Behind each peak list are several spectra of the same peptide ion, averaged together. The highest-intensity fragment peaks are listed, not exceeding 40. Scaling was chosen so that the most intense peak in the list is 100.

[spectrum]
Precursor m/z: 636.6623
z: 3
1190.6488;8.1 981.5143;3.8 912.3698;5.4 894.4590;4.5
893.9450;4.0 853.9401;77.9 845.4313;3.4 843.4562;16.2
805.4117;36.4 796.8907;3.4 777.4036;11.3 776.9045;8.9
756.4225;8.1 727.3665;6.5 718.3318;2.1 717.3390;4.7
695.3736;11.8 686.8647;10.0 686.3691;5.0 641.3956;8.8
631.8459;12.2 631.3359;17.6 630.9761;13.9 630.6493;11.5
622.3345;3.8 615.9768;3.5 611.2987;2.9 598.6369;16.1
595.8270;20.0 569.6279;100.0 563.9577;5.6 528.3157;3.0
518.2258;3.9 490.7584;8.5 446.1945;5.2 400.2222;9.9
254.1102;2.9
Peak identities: 400.22: y3, 528.32: y4, 641.40: y5, 756.42: y6, 843.46: y7, 490.76: y8++, 1190.65: y10, 595.83: y10++, 631.34: y11++, 695.37: y12++, 776.90: y13++, 805.41: y14++, 853.94: y15++, 569.63: y15+++, 598.64: y16+++, 622.33: y11-H2O++, 686.37: y12-H2O++, 686.86: y12-NH3++, 796.89: y14-NH3++, 845.43: y15-NH3++, 630.65: precursor-H2O+++, 630.98: precursor-NH3+++, 446.19: int(PGYQ), 631.85: y11++ 13C, 777.40: y13++ 13C
Best hit: NSPGYQAPLHSDLKPQR
Certainty: 0.99
PTMs: none
Chemical formula: C83H130N26O26
Backbone bonds with an ion: 13 of 16
Stretches of unproven order: P8-L9, P15-R17

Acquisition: Species of origin: Zea mays. Method used for fragmentation: CID.